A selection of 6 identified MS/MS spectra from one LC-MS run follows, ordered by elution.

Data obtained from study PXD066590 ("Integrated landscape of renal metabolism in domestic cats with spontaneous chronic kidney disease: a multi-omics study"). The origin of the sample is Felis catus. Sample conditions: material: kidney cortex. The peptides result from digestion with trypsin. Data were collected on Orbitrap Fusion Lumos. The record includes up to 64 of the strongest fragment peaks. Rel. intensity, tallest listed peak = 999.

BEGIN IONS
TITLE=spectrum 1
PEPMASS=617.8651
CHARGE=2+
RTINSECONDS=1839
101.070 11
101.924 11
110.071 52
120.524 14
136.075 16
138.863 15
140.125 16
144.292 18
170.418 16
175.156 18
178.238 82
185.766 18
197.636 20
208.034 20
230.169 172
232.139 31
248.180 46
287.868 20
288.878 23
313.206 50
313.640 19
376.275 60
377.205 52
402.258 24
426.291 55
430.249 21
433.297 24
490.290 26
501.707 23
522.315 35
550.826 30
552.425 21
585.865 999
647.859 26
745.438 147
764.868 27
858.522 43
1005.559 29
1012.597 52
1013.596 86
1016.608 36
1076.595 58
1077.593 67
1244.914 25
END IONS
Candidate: (tmt)-M(ox)LPNTGK(tmt) - 90%
Modified residues: a TMT 6/10/11-plex tag on the N-terminus, oxidation on M1 and a TMT 6/10/11-plex tag on K7; Explained intensity: 59%
Peak identities:
whole tag: 230.169
y1: 376.275
b1: 377.205
b2-CH4SO: 426.291
y2: 433.297
b2: 490.290
parent-CH4SO²⁺: 585.865
y5: 745.438
y6: 858.522

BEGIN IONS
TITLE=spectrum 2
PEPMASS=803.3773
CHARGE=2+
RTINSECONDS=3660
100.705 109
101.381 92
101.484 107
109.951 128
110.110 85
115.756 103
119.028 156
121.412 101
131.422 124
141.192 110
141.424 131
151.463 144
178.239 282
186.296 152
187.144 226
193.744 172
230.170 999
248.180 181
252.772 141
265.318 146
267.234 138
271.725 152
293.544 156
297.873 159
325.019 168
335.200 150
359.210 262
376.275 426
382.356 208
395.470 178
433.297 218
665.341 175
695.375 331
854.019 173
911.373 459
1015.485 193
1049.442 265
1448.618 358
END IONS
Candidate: (tmt)-EGC(cam)YGDMMGK(tmt) - 90%
Modified residues: a TMT 6/10/11-plex tag on the N-terminus, carbamidomethylation on C3 and a TMT 6/10/11-plex tag on K10; Explained intensity: 34%
Peak identities:
whole tag: 230.170
b1: 359.210
y1: 376.275
y2: 433.297
y4: 695.375
b6: 911.373

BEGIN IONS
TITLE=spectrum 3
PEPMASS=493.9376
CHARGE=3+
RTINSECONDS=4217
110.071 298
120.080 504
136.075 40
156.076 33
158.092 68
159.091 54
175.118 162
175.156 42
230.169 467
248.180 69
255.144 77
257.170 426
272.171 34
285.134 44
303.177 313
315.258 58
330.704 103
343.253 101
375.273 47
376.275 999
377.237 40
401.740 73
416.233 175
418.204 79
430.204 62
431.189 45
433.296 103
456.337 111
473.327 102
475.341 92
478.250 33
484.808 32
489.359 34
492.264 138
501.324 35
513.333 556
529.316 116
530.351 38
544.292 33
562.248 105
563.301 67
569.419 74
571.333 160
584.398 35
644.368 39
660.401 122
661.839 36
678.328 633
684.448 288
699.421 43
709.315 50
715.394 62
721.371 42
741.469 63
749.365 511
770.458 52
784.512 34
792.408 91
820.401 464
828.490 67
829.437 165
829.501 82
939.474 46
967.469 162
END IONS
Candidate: (tmt)-FDADAAFHK(tmt) - 99%
Modified residues: a TMT 6/10/11-plex tag on the N-terminus and a TMT 6/10/11-plex tag on K9; Explained intensity: 62%
Peak identities:
immonium H: 110.071
immonium F: 120.080
whole tag: 230.169
y2²⁺: 257.170
FH internal: 285.134
y3²⁺: 330.704
y1: 376.275
b1: 377.237
y5²⁺: 401.740
b2: 492.264
y2: 513.333
b3: 563.301
y3: 660.401
b4: 678.328
a5: 721.371
b5: 749.365
a6: 792.408
b6: 820.401
a7: 939.474
b7: 967.469

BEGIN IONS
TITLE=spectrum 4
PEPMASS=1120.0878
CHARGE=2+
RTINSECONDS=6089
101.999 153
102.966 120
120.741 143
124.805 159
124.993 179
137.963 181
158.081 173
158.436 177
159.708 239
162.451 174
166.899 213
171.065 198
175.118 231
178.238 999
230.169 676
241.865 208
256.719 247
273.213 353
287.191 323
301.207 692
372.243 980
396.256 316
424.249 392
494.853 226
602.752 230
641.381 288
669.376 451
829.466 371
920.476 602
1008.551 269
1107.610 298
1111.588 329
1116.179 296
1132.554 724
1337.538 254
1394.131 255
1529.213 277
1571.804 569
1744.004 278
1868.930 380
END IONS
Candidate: (tmt)-AAPAEPLEVPDSTATGGLASR - 90%
Modified residues: a TMT 6/10/11-plex tag on the N-terminus; Explained intensity: 41%
Peak identities:
y1: 175.118
whole tag: 230.169
a1: 273.213
b1: 301.207
b2: 372.243
a5: 641.381
b5: 669.376
y10: 920.476
b8: 1008.551
b9: 1107.610
y12: 1132.554

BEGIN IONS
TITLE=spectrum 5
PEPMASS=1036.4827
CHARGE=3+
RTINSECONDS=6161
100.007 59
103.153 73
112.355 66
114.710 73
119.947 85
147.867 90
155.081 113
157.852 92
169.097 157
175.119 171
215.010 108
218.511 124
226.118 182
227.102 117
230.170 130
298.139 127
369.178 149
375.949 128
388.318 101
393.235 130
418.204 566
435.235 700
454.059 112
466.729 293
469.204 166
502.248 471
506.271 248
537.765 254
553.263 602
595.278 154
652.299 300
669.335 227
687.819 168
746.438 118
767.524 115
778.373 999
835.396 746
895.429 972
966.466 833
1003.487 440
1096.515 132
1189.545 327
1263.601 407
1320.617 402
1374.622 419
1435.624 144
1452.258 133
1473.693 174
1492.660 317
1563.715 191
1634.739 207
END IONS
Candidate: (tmt)-YC(cam)PQGPAADGGAVAAGDGPAEAPEYAPYR - 99%
Modified residues: a TMT 6/10/11-plex tag on the N-terminus and carbamidomethylation on C2; Explained intensity: 77%
Peak identities:
GP internal: 155.081
PA internal: 169.097
y1: 175.119
PQ internal: 226.118
PE internal: 227.102
whole tag: 230.170
PAE internal: 298.139
PAEA internal: 369.178
b1: 393.235
y3-NH3: 418.204
y3: 435.235
PAADGG internal: 469.204
y4: 506.271
b2: 553.263
y5-NH3: 652.299
y5: 669.335
b4: 778.373
b5: 835.396
y7: 895.429
y8: 966.466
b7: 1003.487
b9: 1189.545
y11: 1263.601
y12: 1320.617
b12: 1374.622
b13: 1473.693
y14: 1492.660
y15: 1563.715
y16: 1634.739

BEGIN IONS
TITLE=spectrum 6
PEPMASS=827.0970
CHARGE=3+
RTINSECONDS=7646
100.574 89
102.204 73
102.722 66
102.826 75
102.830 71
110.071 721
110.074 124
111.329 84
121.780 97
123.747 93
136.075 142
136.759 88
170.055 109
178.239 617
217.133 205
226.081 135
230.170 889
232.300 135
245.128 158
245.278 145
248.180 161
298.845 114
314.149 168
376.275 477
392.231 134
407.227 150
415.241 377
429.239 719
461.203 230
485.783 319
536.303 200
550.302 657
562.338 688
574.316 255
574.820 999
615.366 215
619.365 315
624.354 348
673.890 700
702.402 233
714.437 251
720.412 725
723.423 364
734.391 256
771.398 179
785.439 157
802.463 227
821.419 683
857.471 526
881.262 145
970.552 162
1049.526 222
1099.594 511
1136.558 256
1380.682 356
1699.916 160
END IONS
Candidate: (tmt)-EIFTHLEPFSEVSGDGEK(tmt) - 99%
Modified residues: a TMT 6/10/11-plex tag on the N-terminus and a TMT 6/10/11-plex tag on K18; Explained intensity: 57%
Peak identities:
immonium H: 110.071
PF-CO internal: 217.133
whole tag: 230.170
PF internal: 245.128
y1: 376.275
b5²⁺: 429.239
EPFS internal: 461.203
b6²⁺: 485.783
b7²⁺: 550.302
y3: 562.338
b3: 619.365
b4-H2O: 702.402
b4: 720.412
y5: 734.391
b11-H2O²⁺: 771.398
y6: 821.419
b5: 857.471
b6: 970.552
y8: 1049.526
b7: 1099.594
y9: 1136.558
y11: 1380.682